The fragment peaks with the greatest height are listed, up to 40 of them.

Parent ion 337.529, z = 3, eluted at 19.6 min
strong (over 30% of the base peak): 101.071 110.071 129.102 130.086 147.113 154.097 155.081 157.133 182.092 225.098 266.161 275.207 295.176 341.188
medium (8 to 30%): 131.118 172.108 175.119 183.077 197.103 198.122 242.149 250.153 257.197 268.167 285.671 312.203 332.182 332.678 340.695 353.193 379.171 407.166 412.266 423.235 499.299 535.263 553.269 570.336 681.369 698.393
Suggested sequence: QAIQASHKK (99%)
Calculated mass: 1009.5669 Da; Matched intensity: 73%; Backbone bonds with an ion: 6 of 8; From protein: Complement component C6 (C6, P13671); Location: 301-309; Species: Homo sapiens; Neutral mass: 1009.565 Da; Order not fixed by the main ion series: Q1-I3
Fragment annotation: y1 147.113, y2 275.207, y3 412.266, y4 499.299, y4²⁺ 250.153, y5 570.336, y5²⁺ 285.671, y6 698.393, y1-H2O 129.102, y1-NH3 130.086, y2-H2O 257.197, y3-NH3²⁺ 198.122, y6-NH3 681.369, y6-H2O²⁺ 340.695, y6-NH3²⁺ 341.188, b2-H2O 182.092, b2-NH3 183.077, b3-H2O 295.176, b4-H2O 423.235, a1 101.071, a2 172.108, int SH-CO 197.103, int SH 225.098, int IQ 242.149, int HK 266.161, int SHK 353.193, imm(H) 110.071

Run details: Species listed for the study: Mycobacterium tuberculosis and Homo sapiens. Experimental condition: material: blood plasma; extract: FASP tryptic digest. enzyme=trypsin. Acquisition: HCD on Q Exactive.